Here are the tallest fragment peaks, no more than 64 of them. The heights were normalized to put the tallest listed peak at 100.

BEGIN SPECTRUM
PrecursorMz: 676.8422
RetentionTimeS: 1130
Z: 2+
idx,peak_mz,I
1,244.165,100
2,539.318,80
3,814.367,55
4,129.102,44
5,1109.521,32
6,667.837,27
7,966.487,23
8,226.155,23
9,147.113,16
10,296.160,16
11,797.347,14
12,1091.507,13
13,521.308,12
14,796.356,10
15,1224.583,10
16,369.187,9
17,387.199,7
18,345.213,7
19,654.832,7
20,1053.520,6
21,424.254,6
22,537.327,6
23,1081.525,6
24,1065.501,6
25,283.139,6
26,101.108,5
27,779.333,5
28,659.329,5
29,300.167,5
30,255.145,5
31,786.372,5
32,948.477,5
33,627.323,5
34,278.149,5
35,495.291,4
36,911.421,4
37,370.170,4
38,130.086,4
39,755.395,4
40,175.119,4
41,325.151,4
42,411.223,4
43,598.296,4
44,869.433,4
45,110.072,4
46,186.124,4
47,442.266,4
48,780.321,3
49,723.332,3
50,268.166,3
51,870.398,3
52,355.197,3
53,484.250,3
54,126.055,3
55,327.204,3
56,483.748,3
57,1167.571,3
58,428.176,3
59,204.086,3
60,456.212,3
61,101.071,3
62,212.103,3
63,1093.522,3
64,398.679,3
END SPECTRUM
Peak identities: 101.108 -> a1; 129.102 -> y1-H2O; 130.086 -> y1-NH3; 147.113 -> y1; 186.124 -> b2; 212.103 -> int. PN; 226.155 -> y2-H2O; 244.165 -> y2; 278.149 -> int. PPT-H2O; 283.139 -> b3-NH3; 296.160 -> int. PPT; 300.167 -> b3; 327.204 -> y3-H2O; 345.213 -> y3; 369.187 -> b4-H2O; 370.170 -> b4-NH3; 387.199 -> b4; 398.679 -> b8-H2O++; 424.254 -> y4-H2O; 428.176 -> int. PNSE; 442.266 -> y4; 456.212 -> b9++; 483.748 -> y9++; 484.250 -> b5; 521.308 -> y5-H2O; 539.318 -> y5; 598.296 -> b6; 667.837 -> precursor-H2O++; 755.395 -> y7; 786.372 -> a8; 796.356 -> b8-H2O; 797.347 -> b8-NH3; 814.367 -> b8; 869.433 -> y8; 911.421 -> b9; 948.477 -> y9-H2O; 966.487 -> y9; 1053.520 -> y10; 1081.525 -> a11; 1091.507 -> b11-H2O; 1109.521 -> b11; 1167.571 -> y11; 1224.583 -> y12
Top candidate: KGNSPNSEPPTPK (confidence 0.99)
Theoretical neutral mass: 1351.6732 Da
Share of listed intensity explained: 87%
Backbone bonds with an ion: 11 of 12
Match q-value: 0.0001

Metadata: The sample was sourced from Homo sapiens. Androgen-sensitive VCaP prostate cancer cells were stimulated with the synthetic androgen R1881 and treated with the AR antagonist darolutamide, and profiled by label-free proteomics at two time points. The study compares protein responses with transcript responses to androgen stimulation and AR inhibition. Sample details: strain: VCaP; material: prostate cancer cell line. Digestion protease: trypsin. Fragmentation: HCD; instrument: Q Exactive Plus.